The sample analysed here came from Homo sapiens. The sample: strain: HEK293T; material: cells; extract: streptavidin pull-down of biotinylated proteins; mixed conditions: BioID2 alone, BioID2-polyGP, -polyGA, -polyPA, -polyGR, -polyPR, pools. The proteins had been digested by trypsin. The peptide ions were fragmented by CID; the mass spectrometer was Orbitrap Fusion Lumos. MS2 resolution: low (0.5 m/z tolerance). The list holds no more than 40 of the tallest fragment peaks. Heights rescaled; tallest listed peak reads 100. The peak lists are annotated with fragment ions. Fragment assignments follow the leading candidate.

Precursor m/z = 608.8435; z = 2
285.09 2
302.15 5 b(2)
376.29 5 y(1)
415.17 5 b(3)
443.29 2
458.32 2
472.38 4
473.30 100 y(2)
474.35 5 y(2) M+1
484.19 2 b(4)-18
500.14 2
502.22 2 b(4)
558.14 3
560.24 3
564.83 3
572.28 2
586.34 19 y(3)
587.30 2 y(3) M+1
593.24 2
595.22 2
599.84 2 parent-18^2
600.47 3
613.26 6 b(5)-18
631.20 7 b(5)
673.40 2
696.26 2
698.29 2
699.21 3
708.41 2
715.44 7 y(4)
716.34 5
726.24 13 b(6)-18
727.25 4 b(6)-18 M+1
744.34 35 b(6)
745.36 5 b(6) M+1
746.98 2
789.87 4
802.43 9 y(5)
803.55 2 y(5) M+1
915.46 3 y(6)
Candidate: WDLSELPK[TMT6plex]
Conf.: 0.99
Lower-ranked matches: none
Theoretical neutral mass: 1215.6702 Da; Precursor mass error: +1.8 ppm; Explained intensity: 83%; Cleavages seen: 6 of 7; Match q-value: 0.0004